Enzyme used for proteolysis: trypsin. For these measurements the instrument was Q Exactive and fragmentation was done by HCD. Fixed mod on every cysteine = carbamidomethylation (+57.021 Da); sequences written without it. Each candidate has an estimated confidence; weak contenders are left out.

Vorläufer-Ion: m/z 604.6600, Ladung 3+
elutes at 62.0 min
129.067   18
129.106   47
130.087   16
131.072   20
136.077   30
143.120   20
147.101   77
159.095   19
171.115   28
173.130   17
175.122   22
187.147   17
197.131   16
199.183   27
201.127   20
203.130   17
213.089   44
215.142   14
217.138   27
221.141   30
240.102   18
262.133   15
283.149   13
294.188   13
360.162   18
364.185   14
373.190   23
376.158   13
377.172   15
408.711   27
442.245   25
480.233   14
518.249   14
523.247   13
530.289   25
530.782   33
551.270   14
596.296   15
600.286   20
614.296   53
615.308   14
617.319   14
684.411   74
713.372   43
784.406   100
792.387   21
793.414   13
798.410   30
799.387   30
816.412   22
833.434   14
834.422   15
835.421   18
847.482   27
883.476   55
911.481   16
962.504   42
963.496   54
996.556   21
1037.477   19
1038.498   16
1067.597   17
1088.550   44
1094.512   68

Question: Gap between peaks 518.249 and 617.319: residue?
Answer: Observed difference: 99.070. Matching residue: valine (V). Residue mass: 99.068.

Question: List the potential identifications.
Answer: QQFNVQALVAVGDHASK
Conf.: high, 99%

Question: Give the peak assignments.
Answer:
- y(1)-NH3, 130.087
- b(2)-NH3, 240.102
- y(4), 442.245
- b(4), 518.249
- y(6)-H2O, 596.296
- b(5)-NH3, 600.286
- y(6), 614.296
- b(5), 617.319
- y(7), 713.372
- y(8), 784.406
- b(7)-H2O, 798.410
- b(7)-NH3, 799.387
- b(7), 816.412
- b(16)++, 833.434
- y(9), 883.476
- b(8)-H2O, 911.481
- y(10), 996.556
- y(11), 1067.597

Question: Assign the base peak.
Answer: m/z 784.406 = y(8); the last 8 residues (AVGDHASK), charge 1+.